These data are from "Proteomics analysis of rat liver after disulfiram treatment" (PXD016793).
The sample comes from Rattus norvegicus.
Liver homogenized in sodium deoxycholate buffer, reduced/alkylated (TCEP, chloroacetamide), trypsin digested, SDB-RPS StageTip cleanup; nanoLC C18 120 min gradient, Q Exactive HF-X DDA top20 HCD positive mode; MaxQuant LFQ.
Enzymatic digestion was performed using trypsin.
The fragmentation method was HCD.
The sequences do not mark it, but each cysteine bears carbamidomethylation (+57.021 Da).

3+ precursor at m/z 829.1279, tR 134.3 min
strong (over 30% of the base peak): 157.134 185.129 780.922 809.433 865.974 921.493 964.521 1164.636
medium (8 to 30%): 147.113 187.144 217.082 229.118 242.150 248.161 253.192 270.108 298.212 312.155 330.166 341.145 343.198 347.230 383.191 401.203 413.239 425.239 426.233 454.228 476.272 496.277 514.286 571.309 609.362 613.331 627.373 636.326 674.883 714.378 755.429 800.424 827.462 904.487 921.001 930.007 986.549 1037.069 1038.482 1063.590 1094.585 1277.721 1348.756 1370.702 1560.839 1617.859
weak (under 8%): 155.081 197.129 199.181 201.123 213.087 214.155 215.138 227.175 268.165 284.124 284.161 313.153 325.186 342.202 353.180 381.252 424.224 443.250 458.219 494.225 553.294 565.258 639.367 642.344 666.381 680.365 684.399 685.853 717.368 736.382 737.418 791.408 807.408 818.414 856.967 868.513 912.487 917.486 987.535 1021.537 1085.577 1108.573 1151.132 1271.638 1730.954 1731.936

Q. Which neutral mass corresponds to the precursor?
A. With 1.00728 as the proton mass, (m/z − 1.00728) × 3 = 2484.362 Da.

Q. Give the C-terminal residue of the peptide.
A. That is lysine (K).

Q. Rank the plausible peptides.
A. ALLDTLQLGPDALTVHLTHEVTK
How sure: confident

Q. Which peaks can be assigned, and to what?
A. 147.113 is y1 | 248.161 is y2 | 347.230 is y3 | 476.272 is y4 | 613.331 is y5 | 714.378 is y6 | 827.462 is y7 | 964.521 is y8 | 1063.590 is y9 | 1164.636 is y10 | 1277.721 is y11 | 639.367 is y11++ | 1348.756 is y12 | 674.883 is y12++ | 1560.839 is y14 | 780.922 is y14++ | 1617.859 is y15 | 809.433 is y15++ | 1730.954 is y16 | 865.974 is y16++ | 930.007 is y17++ | 986.549 is y18++ | 1037.069 is y19++ | 1094.585 is y20++ | 1151.132 is y21++ | 185.129 is b2 | 298.212 is b3 | 413.239 is b4 | 514.286 is b5 | 627.373 is b6 | 755.429 is b7 | 868.513 is b8 | 800.424 is y15-H2O++ | 856.967 is y16-H2O++ | 921.001 is y17-H2O++ | 921.493 is y17-NH3++ | 1085.577 is y20-H2O++ | 496.277 is b5-H2O | 609.362 is b6-H2O | 737.418 is b7-H2O | 157.134 is a2 | 155.081 is internal-GP | 187.144 is internal-TL-CO | 197.129 is internal-TL-H2O | 199.181 is internal-LL-CO | 201.123 is internal-TV | 213.087 is internal-PD | 214.155 is internal-LQ-CO | 215.138 is internal-TL | 217.082 is internal-DT | 227.175 is internal-LL | 229.118 is internal-LD | 242.150 is internal-LQ | 268.165 is internal-LGP | 270.108 is internal-GPD | 284.124 is internal-PDA | 312.155 is internal-LDT-H2O | 325.186 is internal-TLQ-H2O | 330.166 is internal-LDT | 341.145 is internal-GPDA | 342.202 is internal-LLD | 343.198 is internal-TLQ | 383.191 is internal-LGPD | 401.203 is internal-DALT | 443.250 is internal-LLDT